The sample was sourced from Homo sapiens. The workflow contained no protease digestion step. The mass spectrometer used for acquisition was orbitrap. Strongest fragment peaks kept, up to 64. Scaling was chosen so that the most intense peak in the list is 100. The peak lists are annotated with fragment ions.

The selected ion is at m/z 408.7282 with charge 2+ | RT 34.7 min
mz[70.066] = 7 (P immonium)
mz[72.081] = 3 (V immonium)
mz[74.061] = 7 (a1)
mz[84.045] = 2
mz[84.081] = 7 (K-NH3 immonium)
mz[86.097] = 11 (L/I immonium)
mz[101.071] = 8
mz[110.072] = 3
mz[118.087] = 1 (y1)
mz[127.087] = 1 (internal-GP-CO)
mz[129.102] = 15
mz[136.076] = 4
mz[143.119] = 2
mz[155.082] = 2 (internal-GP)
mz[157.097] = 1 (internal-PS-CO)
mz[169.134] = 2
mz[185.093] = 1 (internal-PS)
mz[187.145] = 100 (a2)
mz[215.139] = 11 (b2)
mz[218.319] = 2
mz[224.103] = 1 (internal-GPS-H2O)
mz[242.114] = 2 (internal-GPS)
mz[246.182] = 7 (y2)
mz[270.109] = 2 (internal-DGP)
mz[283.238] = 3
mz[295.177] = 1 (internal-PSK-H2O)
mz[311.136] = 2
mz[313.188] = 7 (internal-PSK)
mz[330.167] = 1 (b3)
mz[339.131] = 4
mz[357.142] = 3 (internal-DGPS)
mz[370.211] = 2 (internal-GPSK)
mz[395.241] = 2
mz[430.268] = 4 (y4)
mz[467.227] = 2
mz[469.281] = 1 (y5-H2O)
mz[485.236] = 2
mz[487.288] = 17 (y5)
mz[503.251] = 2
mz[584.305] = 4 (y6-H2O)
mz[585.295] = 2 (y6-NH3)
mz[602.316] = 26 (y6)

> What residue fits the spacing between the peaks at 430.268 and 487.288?
The gap amounts to 57.020; the matching residue is glycine (G) at residue mass 57.021.

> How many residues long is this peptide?
8 residues long.

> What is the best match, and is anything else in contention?
TIDGPSKV - 99%